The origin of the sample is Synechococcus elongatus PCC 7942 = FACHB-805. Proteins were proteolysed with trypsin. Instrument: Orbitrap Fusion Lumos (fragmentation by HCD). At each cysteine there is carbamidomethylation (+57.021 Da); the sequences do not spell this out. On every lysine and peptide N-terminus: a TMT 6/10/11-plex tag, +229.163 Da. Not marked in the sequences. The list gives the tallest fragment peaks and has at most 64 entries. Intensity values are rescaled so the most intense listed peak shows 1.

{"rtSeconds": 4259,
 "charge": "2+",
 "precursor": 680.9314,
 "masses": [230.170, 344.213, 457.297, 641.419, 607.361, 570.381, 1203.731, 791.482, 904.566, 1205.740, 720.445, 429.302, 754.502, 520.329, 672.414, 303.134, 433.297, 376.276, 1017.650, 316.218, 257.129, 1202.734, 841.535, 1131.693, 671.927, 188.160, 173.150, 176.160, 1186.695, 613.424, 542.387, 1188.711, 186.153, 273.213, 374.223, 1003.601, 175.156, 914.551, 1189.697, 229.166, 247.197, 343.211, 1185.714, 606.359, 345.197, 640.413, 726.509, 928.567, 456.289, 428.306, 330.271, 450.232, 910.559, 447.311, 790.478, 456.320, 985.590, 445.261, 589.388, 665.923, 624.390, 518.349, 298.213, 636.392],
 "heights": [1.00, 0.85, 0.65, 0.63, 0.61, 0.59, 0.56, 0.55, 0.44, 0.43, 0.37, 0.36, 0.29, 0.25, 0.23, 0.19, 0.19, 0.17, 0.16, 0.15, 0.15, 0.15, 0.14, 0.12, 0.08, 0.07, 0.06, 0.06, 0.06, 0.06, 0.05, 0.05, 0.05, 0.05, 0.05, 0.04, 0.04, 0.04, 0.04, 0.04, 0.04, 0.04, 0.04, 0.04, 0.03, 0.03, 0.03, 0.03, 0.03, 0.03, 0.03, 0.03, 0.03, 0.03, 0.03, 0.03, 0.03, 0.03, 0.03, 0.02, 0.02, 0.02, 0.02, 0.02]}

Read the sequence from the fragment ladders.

A neutral mass of 1359.848 Da follows from the precursor at m/z 680.9314 with charge 2+.

y series, read from the C-terminus, beginning at water plus a proton (19.018):
y1 376.276: +357.258 = K(+229.16)
y2 433.297: +57.021 = G
y3 520.329: +87.032 = S
y4 607.361: +87.032 = S
y5 720.445: +113.084 = L/I
y6 791.482: +71.037 = A
y7 904.566: +113.084 = L/I
y8 1017.650: +113.084 = L/I
Going from the last y ion to the whole peptide (MH+): 343.21 = N with the terminal +229.16

From the N-terminus, the b series, with one proton (1.007) as its origin:
b1 344.213: +343.206 = N with the terminal +229.16
b2 457.297: +113.084 = L/I
b3 570.381: +113.084 = L/I
b4 641.419: +71.038 = A
b5 754.502: +113.083 = L/I
b6 841.535: +87.033 = S
b7 928.567: +87.032 = S
b8 985.590: +57.023 = G
The last b ion falls 357.25 short of MH+ minus water, which corresponds to K(+229.16)

This spectrum was matched to NILAISSGK, which has a computed mass of 1359.849 Da. These steps cannot tell L from I.

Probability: 99%
Peak annotations:
376.276: y1 +K
433.297: y2 +G
520.329: y3 +S
607.361: y4 +S
720.445: y5 +I
791.482: y6 +A
904.566: y7 +L
1017.650: y8 +I
344.213: b1 +N
457.297: b2 +I
570.381: b3 +L
641.419: b4 +A
754.502: b5 +I
841.535: b6 +S
928.567: b7 +S
985.590: b8 +G
624.390: b4-NH3
910.559: b7-H2O
316.218: a1
429.302: a2
542.387: a3
613.424: a4
726.509: a5
671.927: parent-H2O^2
672.414: parent-NH3^2
298.213: int(ILA)
230.170: tag ion